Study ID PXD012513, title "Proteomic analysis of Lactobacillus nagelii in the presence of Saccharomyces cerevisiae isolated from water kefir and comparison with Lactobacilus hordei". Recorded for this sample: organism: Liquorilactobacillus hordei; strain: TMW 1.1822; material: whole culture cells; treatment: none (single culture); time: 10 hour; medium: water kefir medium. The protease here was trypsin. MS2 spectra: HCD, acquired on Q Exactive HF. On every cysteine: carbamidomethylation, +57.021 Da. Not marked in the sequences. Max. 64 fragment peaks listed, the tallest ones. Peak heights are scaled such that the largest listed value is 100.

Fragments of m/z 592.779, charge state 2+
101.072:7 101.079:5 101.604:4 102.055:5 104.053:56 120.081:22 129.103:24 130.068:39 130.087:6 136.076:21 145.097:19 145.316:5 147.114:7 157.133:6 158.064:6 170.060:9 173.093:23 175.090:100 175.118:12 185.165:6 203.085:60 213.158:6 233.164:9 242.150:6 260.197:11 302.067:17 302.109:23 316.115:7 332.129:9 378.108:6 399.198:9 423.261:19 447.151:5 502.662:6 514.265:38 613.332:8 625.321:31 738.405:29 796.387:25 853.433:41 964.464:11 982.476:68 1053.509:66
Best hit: MAEDLSDYLK 0.99
Mods: none
Calculated monoisotopic mass: 1183.5431 Da
Matched intensity: 64%
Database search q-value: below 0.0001
From protein: UvrABC system protein B (uvrB, A0A3Q8CJX6)
Taxon: Liquorilactobacillus hordei
Neutral mass: 1183.543 Da
Stretches of unproven order: S6-D7
Peak labels: 102.055 = imm. E, 104.053 = imm. M, 129.103 = y1-H2O, 130.087 = y1-NH3, 136.076 = imm. Y, 147.114 = y1, 175.090 = a2, 203.085 = b2, 260.197 = y2, 316.115 = int(AED), 332.129 = b3, 423.261 = y3, 447.151 = b4, 625.321 = y5, 738.405 = y6, 853.433 = y7, 964.464 = y8-H2O, 982.476 = y8, 1053.509 = y9